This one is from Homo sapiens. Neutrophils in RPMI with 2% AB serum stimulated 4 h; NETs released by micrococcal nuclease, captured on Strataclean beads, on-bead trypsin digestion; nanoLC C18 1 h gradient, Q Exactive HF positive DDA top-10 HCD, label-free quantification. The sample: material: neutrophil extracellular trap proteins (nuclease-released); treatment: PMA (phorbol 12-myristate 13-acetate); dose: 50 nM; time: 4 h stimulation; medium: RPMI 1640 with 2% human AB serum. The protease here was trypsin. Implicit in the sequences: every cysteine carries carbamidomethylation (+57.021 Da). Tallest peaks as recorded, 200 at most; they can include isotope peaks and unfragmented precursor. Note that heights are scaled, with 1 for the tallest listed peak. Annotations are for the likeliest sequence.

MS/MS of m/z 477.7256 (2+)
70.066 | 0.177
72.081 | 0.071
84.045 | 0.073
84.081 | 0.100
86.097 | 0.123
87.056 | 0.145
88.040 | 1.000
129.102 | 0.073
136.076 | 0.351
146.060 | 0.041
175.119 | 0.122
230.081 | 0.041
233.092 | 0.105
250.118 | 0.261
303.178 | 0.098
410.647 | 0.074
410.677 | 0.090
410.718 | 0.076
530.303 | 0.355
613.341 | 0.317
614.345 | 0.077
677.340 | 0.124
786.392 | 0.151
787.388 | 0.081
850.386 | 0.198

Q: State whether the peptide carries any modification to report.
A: Yes, the peptide carries oxidation on M3.

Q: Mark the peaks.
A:
530.303	y(4)
136.076	imm(Y)
613.341	y(5)-CH4SO
250.118	a(2)
87.056	a(1)
677.340	y(5)
86.097	imm(L/I)
175.119	y(1)
303.178	y(2)
614.345	y(5)-CH4SO 13C
84.045	imm(Q-NH3)

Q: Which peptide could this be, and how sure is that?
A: NYM(+15.99)NLQR 0.99

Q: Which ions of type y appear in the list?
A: y1, y2, y4 and y5.

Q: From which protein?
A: Complement C3 (C3, P01024), residues 1179 to 1185.

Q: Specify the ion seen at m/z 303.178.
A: m/z 303.178 corresponds to y(2), i.e. the last 2 residues (QR), charge 1+.

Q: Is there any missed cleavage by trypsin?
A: No missed cleavages.